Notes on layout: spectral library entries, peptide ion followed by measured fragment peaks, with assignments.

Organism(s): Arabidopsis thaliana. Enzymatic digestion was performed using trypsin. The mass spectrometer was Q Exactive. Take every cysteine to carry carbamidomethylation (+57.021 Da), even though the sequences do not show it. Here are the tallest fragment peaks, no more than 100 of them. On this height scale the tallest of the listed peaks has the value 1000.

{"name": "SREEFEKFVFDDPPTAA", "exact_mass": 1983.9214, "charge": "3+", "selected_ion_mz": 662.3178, "MZ": [438.238, 456.243, 502.238, 518.252, 527.256, 544.396, 562.787, 576.787, 584.765, 607.849, 624.283, 636.331, 643.375, 649.300, 650.827, 658.321, 674.316, 682.823, 686.420, 691.816, 698.841, 701.284, 707.839, 715.832, 725.378, 742.350, 750.345, 752.375, 756.346, 765.357, 770.103, 778.336, 788.911, 795.367, 797.090, 813.884, 841.414, 853.398, 862.417, 864.455, 870.136, 890.917, 903.925, 906.438, 912.933, 930.568, 942.498, 948.446, 966.023, 967.485, 971.169, 993.544, 1016.495, 1023.519, 1053.509, 1077.643, 1094.575, 1152.583, 1154.645, 1414.669, 1511.682, 1529.699], "h": [65, 44, 51, 81, 121, 34, 70, 114, 17, 57, 13, 66, 54, 75, 17, 37, 16, 33, 42, 18, 34, 62, 340, 46, 25, 49, 50, 69, 137, 1000, 204, 202, 31, 81, 17, 148, 20, 27, 59, 65, 94, 36, 193, 117, 174, 104, 35, 42, 25, 36, 73, 34, 54, 122, 60, 149, 54, 84, 59, 90, 122, 594], "ion": ["y5-H2O+", "y5+", "b4+", "b8-H2O++", "b8++", "", "", "b9++", "", "", "", "", "", "b5+", "", "", "", "", "", "", "b11-H2O++", "", "b11++", "", "", "y13++", "a6+", "", "b12-H2O++", "b12++", "", "b6+", "", "", "", "b13++", "", "b14-H2O++", "b14++", "", "", "", "b15-H2O++", "b7+", "b15++", "", "", "b16++", "", "", "", "", "", "", "b8+", "", "", "b9+", "", "b11+", "b12-H2O+", "b12+"]}
Confidence in the match: 99%

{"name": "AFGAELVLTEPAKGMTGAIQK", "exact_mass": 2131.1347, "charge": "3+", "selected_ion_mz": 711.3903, "MZ": [258.120, 314.185, 371.194, 411.265, 470.265, 524.346, 534.783, 551.310, 589.301, 606.829, 617.364, 619.427, 635.834, 666.356, 683.872, 714.361, 722.894, 772.431, 805.433, 828.977, 893.493, 929.514, 957.527, 1101.615, 1230.655, 1331.713, 1444.789], "h": [140, 78, 144, 118, 89, 87, 69, 208, 90, 123, 104, 69, 71, 210, 103, 109, 468, 449, 240, 490, 326, 120, 1000, 859, 175, 534, 518], "ion": ["", "", "internal-GAEL", "", "", "", "", "y11++", "b6+", "y12-H2O++", "y6+", "", "", "y13++", "b14-H2O++", "", "y14++", "y15++", "y8+", "y16++", "y17++", "", "y19++", "y11+", "y12+", "y13+", "y14+"]}
Confidence in the match: 99%

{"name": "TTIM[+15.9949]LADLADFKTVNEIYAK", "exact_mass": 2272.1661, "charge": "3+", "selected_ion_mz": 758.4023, "MZ": [381.212, 447.197, 463.221, 494.301, 533.290, 550.311, 560.273, 571.248, 606.834, 609.192, 623.343, 631.320, 664.353, 669.702, 674.328, 684.306, 699.366, 715.377, 737.390, 746.353, 756.412, 802.415, 813.426, 836.453, 849.445, 854.969, 875.455, 905.989, 920.465, 937.503, 943.473, 947.497, 958.447, 979.507, 988.437, 1004.044, 1018.535, 1036.048, 1065.599, 1090.525, 1099.594, 1181.564, 1212.667, 1255.580, 1317.676, 1327.682, 1398.720], "h": [314, 109, 103, 86, 64, 70, 70, 60, 167, 40, 56, 55, 72, 52, 48, 48, 174, 130, 287, 53, 301, 52, 356, 94, 774, 50, 58, 1000, 64, 771, 65, 552, 135, 773, 217, 203, 68, 176, 308, 80, 146, 86, 410, 99, 114, 436, 394], "ion": ["y3+", "", "b4+", "y4+", "", "", "", "", "y10++", "", "y5+", "", "y11++", "", "", "", "", "", "y6+", "", "y13++", "", "", "y7+", "y15++", "", "b8+", "y16++", "y8-NH3+", "y8+", "", "", "", "y17++", "", "y18-CH4SO++", "", "y18++", "y9+", "", "", "", "y10+", "", "", "y11+", "y12+"]}
Confidence in the match: 99%

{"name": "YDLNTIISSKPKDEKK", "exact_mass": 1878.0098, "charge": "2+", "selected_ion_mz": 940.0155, "MZ": [506.227, 519.275, 589.263, 598.321, 607.273, 657.324, 702.349, 720.360, 726.416, 744.433, 792.958, 800.971, 815.433, 866.963, 872.526, 875.966, 900.489, 931.008, 959.554, 1013.559, 1028.585, 1046.585, 1141.650, 1159.671, 1272.746, 1373.804, 1475.789], "h": [52, 46, 133, 59, 161, 40, 98, 102, 92, 434, 53, 307, 49, 200, 102, 93, 69, 386, 146, 66, 61, 670, 68, 1000, 458, 273, 240], "ion": ["b4+", "y4+", "b5-H2O+", "internal-PKDEK", "b5+", "", "b6-H2O+", "b6+", "y6-H2O+", "y6+", "", "y14++", "b7-H2O+", "b15++", "y7+", "", "", "precursor-H2O++", "y8+", "", "y9-H2O+", "y9+", "y10-H2O+", "y10+", "y11+", "y12+", "b13+"]}
Confidence in the match: 99%